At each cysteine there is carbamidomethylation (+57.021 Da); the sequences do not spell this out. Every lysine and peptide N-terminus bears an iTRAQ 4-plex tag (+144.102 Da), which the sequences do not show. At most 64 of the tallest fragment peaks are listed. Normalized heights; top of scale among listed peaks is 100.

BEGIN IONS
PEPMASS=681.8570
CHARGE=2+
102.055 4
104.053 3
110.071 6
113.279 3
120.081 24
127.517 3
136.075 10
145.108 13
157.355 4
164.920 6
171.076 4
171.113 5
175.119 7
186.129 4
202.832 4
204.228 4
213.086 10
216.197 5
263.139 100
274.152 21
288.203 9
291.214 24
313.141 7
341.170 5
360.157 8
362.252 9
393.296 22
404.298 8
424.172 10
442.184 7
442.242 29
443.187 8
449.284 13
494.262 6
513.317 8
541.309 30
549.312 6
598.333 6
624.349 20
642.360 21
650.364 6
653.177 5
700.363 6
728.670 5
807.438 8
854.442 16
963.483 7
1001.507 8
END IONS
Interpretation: EPAVTPDFVPF (secure)
Modified residues: only the fixed ones
Monoisotopic mass: 1361.6989 Da
Precursor mass error: +0.4 ppm
Explained intensity: 57%
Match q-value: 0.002
Protein match: Uncharacterized protein KIAA2013 (Kiaa2013, Q91X21)
Protein positions: 115-125
Neutral mass: 1361.699 Da
Cleavage: one end was not made by the enzyme
Residues the ladder does not order: P2-A3, P6-D7, P10-F11
Assigned peaks:
  263.139 y(2)
  274.152 b(1)
  442.242 b(3)
  541.309 b(4)
  642.360 b(5)
  854.442 b(7)
  1001.507 b(8)
  624.349 b(5)-18
  513.317 a(4)
  171.113 int(AV)
  213.086 int(PD)
  360.157 int(PDF)
  102.055 Imm-E
  120.081 Imm-F
  145.108 cleaved tag

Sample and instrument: Species of origin: Mus musculus. The sample: material: sperm; itraq mix: Cmtm4 knockout and wild type. Cleavage enzyme: trypsin. Run on Q Exactive.